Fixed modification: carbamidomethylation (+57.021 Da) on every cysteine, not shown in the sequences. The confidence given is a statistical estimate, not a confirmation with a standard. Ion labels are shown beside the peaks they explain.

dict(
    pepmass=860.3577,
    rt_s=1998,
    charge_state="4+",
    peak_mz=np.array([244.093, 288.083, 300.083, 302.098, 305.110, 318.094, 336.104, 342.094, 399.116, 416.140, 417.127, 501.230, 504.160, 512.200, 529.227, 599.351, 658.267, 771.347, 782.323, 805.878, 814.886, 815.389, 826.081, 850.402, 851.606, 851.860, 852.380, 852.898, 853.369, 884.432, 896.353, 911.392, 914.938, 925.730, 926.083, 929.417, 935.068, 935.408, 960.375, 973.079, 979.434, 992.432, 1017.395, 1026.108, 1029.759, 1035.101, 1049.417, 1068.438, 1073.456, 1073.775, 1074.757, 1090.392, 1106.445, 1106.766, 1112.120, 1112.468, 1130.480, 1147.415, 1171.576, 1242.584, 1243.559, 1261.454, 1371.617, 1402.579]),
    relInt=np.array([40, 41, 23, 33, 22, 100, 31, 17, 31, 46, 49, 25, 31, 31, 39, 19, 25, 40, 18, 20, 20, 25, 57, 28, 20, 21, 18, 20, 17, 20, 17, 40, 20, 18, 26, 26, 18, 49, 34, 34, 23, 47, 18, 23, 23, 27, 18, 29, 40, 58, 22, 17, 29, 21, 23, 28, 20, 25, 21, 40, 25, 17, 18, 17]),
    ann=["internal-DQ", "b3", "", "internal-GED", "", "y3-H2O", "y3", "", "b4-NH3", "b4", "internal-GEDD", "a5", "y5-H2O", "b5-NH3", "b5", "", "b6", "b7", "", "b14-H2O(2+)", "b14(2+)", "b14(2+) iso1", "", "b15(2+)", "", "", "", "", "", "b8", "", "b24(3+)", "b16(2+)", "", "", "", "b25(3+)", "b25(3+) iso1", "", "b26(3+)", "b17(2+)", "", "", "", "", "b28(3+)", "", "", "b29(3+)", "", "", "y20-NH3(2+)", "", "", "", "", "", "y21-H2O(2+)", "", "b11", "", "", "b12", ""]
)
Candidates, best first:
#1 GDDQLELIKDDEKEAEEGEDDRDSANGEDDS (99%)
Molecular formula: C134H208N38O68; Calculated mass: 3437.3986 Da; Precursor mass error: +0.9 ppm; Share of listed intensity explained: 56%; Taxon: Homo sapiens; Observed mass: 3437.402 Da

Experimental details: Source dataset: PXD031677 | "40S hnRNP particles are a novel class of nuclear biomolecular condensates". The sample comes from Homo sapiens. The protease used was trypsin.